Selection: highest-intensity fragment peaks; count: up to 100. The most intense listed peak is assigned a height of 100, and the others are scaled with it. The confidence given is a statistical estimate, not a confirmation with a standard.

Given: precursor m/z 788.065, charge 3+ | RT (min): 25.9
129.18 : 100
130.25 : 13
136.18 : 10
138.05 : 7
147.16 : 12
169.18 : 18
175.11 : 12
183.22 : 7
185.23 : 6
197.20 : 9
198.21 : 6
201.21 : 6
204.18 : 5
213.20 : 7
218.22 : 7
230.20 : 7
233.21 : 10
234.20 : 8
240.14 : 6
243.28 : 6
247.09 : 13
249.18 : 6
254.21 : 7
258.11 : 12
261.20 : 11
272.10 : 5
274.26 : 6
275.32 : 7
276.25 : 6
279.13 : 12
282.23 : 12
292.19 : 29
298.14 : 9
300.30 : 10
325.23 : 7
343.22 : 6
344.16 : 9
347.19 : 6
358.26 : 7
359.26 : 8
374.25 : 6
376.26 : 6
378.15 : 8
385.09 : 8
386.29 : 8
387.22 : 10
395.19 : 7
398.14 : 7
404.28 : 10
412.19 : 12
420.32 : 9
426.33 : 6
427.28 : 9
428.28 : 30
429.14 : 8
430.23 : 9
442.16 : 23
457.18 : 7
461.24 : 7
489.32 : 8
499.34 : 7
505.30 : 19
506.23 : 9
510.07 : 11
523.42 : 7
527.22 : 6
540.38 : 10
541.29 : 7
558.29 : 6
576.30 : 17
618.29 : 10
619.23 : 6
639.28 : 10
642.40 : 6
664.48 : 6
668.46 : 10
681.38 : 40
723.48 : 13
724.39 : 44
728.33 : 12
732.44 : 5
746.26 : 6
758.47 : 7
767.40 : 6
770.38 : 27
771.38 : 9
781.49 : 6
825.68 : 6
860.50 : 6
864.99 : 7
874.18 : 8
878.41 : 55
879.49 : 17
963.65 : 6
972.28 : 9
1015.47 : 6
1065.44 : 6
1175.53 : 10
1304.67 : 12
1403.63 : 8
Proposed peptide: KYKPVTNQVEC[Carbamidomethyl]HPYLTQEK (confidence 99%)
Chemical formula: C105H164N28O32S
Observed mass: 2361.173 Da
Specificity: one end was not made by the enzyme
Residues the ladder does not order: K1-Y2, P4-V5, N7-Q8, Q17-E18
Identified fragments: 129.18 (y(1)-H2O), 136.18 (imm(Y)), 147.16 (y(1)), 258.11 (y(2)-H2O), 274.26 (b(2)-H2O), 292.19 (b(2)), 359.26 (b(6)^2), 386.29 (y(3)-H2O), 387.22 (y(3)-NH3), 404.28 (y(3)), 420.32 (b(3)), 489.32 (a(4)), 499.34 (b(4)-H2O), 505.30 (y(4)), 506.23 (y(4)+i), 618.29 (y(5)), 781.49 (y(6)), 860.50 (y(7)-H2O), 874.18 (y(14)^2), 878.41 (y(7)), 879.49 (y(7)+i), 972.28 (y(16)^2), 1015.47 (y(8)), 1175.53 (y(9)), 1304.67 (y(10)), 1403.63 (y(11))

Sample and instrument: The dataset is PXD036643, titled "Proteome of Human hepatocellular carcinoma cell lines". Sample source (organism): Homo sapiens. Recorded for this sample: run type: fraction series; strain: HCCLM3; material: cultured cells; health: hepatocellular carcinoma; medium: DMEM with 10% fetal bovine serum; extract: whole-cell lysate tryptic peptides, high-pH reversed-phase fractionated; fraction: 4. Proteolysis was carried out with trypsin. Run on Q Exactive HF, fragmented with HCD. MS2 resolution: low (0.5 m/z tolerance).